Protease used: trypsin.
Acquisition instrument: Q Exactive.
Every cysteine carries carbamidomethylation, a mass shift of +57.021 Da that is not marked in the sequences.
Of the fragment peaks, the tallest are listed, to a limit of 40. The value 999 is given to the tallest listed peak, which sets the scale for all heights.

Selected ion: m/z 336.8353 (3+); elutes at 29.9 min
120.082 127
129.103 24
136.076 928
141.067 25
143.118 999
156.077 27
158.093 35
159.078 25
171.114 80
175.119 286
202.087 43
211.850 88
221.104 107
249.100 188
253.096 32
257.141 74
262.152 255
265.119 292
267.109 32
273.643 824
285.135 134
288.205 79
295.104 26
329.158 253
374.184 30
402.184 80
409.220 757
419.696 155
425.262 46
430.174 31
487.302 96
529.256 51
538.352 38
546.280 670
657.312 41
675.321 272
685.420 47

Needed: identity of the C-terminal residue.
The residue is arginine (R).

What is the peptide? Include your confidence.
GLYEHFSR, 0.99

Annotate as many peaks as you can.
  120.082 imm F
  136.076 imm Y
  143.118 a2
  158.093 y1-NH3
  171.114 b2
  175.119 y1
  249.100 int EH-H2O
  257.141 int HF-CO
  262.152 y2
  267.109 int EH
  273.643 y4^2
  285.135 int HF
  329.158 y5-H2O^2
  374.184 b6^2
  409.220 y3
  419.696 y6^2
  430.174 int YEH
  529.256 y4-NH3
  546.280 y4
  657.312 y5-H2O
  675.321 y5

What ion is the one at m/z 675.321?
The peak at m/z 675.321 is y5: the last 5 residues (EHFSR), charge 1+.

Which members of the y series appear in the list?
y1, y2, y3, y4, y5 and y6.